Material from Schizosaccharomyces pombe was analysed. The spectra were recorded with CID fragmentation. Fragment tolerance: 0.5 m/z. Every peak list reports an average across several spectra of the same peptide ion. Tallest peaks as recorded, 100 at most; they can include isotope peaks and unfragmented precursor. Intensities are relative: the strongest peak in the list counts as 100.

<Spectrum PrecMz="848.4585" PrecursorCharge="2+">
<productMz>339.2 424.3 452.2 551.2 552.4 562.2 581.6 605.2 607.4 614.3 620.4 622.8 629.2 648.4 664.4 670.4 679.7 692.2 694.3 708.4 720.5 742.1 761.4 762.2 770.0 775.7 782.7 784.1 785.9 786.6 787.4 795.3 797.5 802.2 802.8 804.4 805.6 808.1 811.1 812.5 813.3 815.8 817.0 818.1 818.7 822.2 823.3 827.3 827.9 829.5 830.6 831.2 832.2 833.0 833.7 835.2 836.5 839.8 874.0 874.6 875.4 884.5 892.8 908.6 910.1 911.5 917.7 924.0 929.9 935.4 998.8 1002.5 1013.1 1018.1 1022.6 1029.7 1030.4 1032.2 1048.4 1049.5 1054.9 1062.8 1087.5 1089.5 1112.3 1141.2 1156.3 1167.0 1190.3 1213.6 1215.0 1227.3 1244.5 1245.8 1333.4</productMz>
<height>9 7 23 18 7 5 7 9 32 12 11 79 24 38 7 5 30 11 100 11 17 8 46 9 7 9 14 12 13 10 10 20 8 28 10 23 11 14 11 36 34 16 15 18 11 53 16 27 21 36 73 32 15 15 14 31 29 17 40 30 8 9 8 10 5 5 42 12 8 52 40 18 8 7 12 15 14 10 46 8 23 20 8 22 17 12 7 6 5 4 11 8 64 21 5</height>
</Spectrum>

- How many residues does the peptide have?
  The peptide has 15 residues.

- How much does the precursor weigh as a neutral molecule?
  1694.902 Da; that is (m/z − 1.00728) times 2.

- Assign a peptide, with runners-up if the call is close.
  #1 Q(-17.03)NILPVLLQSPM(+15.99)STR (0.99)

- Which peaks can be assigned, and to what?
  339.2 -> b3 | 424.3 -> a4 | 452.2 -> b4 | 607.4 -> y5 | 620.4 -> a6 | 622.8 -> y11²⁺ | 648.4 -> b6 | 670.4 -> y12-H2O²⁺ | 694.3 -> y6 | 761.4 -> b7 | 822.2 -> y7 | 823.3 -> y7 iso1 | 874.6 -> b8 | 875.4 -> b8 iso1 | 935.4 -> y8 | 1002.5 -> b9 | 1048.4 -> y9 | 1049.5 -> y9 iso1 | 1089.5 -> b10 | 1244.5 -> y11

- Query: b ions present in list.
  b3, b4, b6, b7, b8, b9 and b10.